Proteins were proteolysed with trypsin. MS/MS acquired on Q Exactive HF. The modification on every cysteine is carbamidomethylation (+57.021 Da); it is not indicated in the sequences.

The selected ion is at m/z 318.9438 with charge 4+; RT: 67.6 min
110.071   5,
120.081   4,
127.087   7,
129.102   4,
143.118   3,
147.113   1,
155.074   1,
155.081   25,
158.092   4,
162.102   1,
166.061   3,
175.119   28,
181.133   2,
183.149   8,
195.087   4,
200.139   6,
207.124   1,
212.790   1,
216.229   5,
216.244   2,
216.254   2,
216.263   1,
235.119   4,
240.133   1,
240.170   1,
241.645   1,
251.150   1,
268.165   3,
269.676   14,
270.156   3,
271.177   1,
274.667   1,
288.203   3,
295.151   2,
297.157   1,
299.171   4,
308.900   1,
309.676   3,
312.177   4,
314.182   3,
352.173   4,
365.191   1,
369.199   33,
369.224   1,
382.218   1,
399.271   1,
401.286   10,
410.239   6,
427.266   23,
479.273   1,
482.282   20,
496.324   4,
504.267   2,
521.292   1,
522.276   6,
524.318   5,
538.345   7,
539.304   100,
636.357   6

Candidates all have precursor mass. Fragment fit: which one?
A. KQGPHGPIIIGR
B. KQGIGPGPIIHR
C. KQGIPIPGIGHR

Option C: KQGIPIPGIGHR.

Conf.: 99%
Explained peaks:
110.07	imm H
120.08	b2-H2O++
127.09	int PG-CO
155.08	int PG
158.09	y1-NH3
175.12	y1
195.09	int GH
212.79	y6+++
240.13	b2-NH3
241.65	y4++
268.17	int GIP
270.16	y5++
295.15	y2-NH3
297.16	b3-NH3
299.17	int QGI
312.18	y2
314.18	b3
352.17	y3-NH3
365.19	int GIGH
369.20	y3
399.27	a4
410.24	b4-NH3
427.27	b4
482.28	y4
496.32	a5
522.28	y5-NH3
524.32	b5
539.30	y5
636.36	y6